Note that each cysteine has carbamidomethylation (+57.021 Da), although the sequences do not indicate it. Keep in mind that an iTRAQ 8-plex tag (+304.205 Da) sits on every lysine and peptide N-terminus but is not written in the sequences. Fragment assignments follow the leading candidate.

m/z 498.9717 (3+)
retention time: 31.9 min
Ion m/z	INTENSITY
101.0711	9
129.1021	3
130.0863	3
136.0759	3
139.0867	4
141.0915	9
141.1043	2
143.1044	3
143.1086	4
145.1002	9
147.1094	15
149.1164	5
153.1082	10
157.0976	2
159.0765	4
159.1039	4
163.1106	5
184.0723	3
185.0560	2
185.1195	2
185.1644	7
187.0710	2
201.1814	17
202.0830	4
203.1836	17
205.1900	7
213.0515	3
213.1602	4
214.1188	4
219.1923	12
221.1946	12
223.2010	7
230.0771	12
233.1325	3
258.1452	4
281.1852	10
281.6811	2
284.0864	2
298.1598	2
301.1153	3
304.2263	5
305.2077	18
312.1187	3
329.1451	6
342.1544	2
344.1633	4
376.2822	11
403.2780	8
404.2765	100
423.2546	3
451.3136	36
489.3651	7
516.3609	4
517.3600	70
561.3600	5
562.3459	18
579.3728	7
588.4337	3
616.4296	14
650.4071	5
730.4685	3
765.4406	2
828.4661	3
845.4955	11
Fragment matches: {"451.3136": "y1 +K", "579.3728": "y2 +Q", "650.4071": "y3 +A", "765.4406": "y4 +D", "404.2765": "b1 +V", "517.3600": "b2 +L", "616.4296": "b3 +V", "730.4685": "b4 +N", "845.4955": "b5 +D", "561.3600": "y2-H2O", "562.3459": "y2-NH3", "828.4661": "b5-NH3", "376.2822": "a1", "489.3651": "a2", "588.4337": "a3", "159.0765": "int. DA-CO", "187.0710": "int. DA", "214.1188": "int. VN", "230.0771": "int. ND", "329.1451": "int. VND", "101.0711": "immonium Q", "305.2077": "tag ion"}
Peptide: VLVNDAQK (confidence 99%)
Mods: only the fixed ones
Theoretical neutral mass: 1493.9027 Da
Intensity explained: 60%
Cleavages seen: 7 of 7
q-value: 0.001
Precursor neutral mass: 1493.893 Da

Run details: The biological material was derived from Capra hircus. Conditions of this sample: strain: Anhui white goat; material: ovary; itraq mix: prepubertal and pubertal ovaries. The peptides result from digestion with trypsin. Note that the instrument was Q Exactive HF.